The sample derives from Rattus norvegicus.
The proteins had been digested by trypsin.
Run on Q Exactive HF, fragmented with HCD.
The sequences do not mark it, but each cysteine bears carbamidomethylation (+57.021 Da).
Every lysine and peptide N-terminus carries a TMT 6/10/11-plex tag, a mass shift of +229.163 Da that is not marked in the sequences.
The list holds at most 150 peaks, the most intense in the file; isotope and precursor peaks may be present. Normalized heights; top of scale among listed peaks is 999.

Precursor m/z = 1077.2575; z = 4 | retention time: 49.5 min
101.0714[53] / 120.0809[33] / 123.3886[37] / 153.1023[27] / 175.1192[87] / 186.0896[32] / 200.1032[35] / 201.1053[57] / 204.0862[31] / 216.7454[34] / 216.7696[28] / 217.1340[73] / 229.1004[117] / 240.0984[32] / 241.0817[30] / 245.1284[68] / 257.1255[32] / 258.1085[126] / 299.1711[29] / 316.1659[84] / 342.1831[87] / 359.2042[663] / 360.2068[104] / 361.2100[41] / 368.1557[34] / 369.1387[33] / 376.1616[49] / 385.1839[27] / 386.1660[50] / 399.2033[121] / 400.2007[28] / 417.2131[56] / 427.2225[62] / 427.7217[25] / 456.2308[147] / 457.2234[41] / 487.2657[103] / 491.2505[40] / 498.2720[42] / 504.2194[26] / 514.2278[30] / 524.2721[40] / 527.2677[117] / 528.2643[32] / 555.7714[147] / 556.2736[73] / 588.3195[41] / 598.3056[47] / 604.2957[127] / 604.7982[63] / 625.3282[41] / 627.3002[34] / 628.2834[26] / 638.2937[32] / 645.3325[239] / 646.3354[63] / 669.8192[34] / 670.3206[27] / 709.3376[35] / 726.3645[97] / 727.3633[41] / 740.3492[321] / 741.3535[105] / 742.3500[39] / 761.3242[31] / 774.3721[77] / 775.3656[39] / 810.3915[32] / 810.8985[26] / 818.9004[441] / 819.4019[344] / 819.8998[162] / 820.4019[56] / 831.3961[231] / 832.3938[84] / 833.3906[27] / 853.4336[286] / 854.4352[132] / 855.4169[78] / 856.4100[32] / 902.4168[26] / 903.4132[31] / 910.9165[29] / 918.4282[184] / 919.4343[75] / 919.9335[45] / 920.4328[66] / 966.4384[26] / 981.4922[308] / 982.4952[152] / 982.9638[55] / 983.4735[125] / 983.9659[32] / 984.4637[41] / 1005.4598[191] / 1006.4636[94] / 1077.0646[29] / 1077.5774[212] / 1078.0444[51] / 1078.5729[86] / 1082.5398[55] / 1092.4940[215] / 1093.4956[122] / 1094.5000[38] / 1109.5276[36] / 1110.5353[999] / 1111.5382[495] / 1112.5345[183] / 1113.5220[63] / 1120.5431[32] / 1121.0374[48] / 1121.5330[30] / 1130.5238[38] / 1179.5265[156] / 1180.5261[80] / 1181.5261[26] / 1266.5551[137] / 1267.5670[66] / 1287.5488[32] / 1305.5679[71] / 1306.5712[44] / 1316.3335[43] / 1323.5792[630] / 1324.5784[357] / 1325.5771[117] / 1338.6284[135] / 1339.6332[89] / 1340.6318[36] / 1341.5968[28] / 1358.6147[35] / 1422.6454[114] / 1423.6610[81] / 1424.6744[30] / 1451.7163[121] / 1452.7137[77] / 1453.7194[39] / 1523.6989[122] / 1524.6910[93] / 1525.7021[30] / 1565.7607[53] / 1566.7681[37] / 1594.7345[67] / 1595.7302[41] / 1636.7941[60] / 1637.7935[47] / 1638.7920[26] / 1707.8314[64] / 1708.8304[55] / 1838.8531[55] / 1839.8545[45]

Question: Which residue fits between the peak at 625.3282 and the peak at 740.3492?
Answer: The residue matching the gap of 115.0210 is aspartate (D), residue mass 115.0269.

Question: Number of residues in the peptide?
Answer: Residues: 39.

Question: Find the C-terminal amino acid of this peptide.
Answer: Arginine (R)

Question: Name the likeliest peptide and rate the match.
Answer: {"MYTDIQEPMLNAAQEQFGGNPFATVGSSSSSGEGTQPSR": "99%"}

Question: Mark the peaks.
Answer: 175.1192: y1, 359.2042: y3, 487.2657: y4, 645.3325: y6, 774.3721: y7, 831.3961: y8, 918.4282: y9, 1005.4598: y10, 1092.4940: y11, 1179.5265: y12, 1266.5551: y13, 1323.5792: y14, 1422.6454: y15, 1523.6989: y16, 1594.7345: y17, 1838.8531: y19, 524.2721: b2, 625.3282: b3, 740.3492: b4, 853.4336: b5, 981.4922: b6, 1110.5353: b7, 1338.6284: b9, 1451.7163: b10, 1565.7607: b11, 1636.7941: b12, 1707.8314: b13, 1305.5679: y14-H2O, 1082.5398: a7, 186.0896: NA internal, 200.1032: AQ internal, 201.1053: PM-CO internal, 217.1340: PF-CO internal, 229.1004: PM internal, 240.0984: QE-H2O internal, 245.1284: PF internal, 257.1255: NAA internal, 258.1085: QE internal, 299.1711: LNA internal, 316.1659: PFA internal, 342.1831: PML internal, 368.1557: QEQ-H2O internal, 376.1616: FGGN internal, 385.1839: NAAQ internal, 386.1660: QEQ internal, 417.2131: PFAT internal, 456.2308: PMLN internal, 527.2677: PMLNA internal, 598.3056: PMLNAA internal, 101.0714: imm(Q), 120.0809: imm(F), 360.2068: y3 isotope, 361.2100: y3 2nd isotope, 646.3354: y6 isotope, 741.3535: b4 isotope, 742.3500: b4 2nd isotope, 832.3938: y8 isotope, 833.3906: y8 2nd isotope, 854.4352: b5 isotope, 919.4343: y9 isotope, 920.4328: y9 2nd isotope, 982.4952: b6 isotope, 1006.4636: y10 isotope, 1093.4956: y11 isotope, 1094.5000: y11 2nd isotope, 1111.5382: b7 isotope, 1112.5345: b7 2nd isotope, 1180.5261: y12 isotope, 1181.5261: y12 2nd isotope, 1267.5670: y13 isotope, 1306.5712: y14-H2O isotope, 1324.5784: y14 isotope, 1325.5771: y14 2nd isotope, 1339.6332: b9 isotope, 1340.6318: b9 2nd isotope, 1423.6610: y15 isotope, 1424.6744: y15 2nd isotope, 1452.7137: b10 isotope, 1453.7194: b10 2nd isotope, 1524.6910: y16 isotope, 1525.7021: y16 2nd isotope, 1566.7681: b11 isotope, 1595.7302: y17 isotope, 1637.7935: b12 isotope, 1638.7920: b12 2nd isotope, 1708.8304: b13 isotope, 1839.8545: y19 isotope

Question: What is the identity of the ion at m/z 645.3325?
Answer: It is y6 at m/z 645.3325: the last 6 residues (GTQPSR), charge 1+.

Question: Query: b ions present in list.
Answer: b2, b3, b4, b5, b6, b7, b9, b10, b11, b12 and b13.

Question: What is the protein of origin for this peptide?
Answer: Ubiquilin 2 (Ubqln2, D4AA63), residues 283 to 321.